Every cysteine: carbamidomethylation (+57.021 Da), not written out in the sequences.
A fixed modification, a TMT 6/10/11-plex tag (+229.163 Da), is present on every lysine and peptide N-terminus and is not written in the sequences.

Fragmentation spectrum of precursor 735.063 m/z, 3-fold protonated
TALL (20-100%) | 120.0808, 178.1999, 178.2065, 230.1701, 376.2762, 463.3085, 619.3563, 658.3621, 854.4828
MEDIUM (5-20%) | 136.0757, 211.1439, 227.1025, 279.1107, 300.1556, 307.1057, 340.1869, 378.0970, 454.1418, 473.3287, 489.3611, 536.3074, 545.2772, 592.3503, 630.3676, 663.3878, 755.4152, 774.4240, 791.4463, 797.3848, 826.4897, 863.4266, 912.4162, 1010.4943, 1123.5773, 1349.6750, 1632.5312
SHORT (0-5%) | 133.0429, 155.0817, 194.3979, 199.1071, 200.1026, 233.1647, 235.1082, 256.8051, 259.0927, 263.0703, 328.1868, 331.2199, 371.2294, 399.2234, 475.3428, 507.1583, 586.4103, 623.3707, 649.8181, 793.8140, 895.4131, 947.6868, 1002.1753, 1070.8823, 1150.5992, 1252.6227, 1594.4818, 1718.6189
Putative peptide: EEGLPVPELFEDPLFSR [90%]
PTMs: only the fixed ones
Elemental formula: C99[13C]4H156N21[15N]O31
Share of listed intensity explained: 40%
Backbone bonds with an ion: 9 of 16
Species: Mus musculus
Order not shown by the fragments: E1-G3, E11-D12, P13-R17
What each peak is:
Imm-F 120.0808
tag ion 230.1701
EGL internal 300.1556
a1 331.2199
PEL internal 340.1869
PVPEL internal 536.3074
b3 545.2772
y5 619.3563
a4 630.3676
b4 658.3621
b5 755.4152
a6 826.4897
b6 854.4828
y7 863.4266
y8 1010.4943
y9 1123.5773
y10 1252.6227
y11 1349.6750

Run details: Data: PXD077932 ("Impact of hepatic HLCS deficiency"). Organism(s): Mus musculus. Experimental condition: run type: fraction series; material: liver; genotype: Hlcs floxed; time: 24 h fasted; tmt mix: eGFP-injected control and iCre-injected Hlcs liver knockout; fraction: 14. The enzyme used for digestion was trypsin. Instrument: Orbitrap Fusion Lumos; fragmentation: HCD.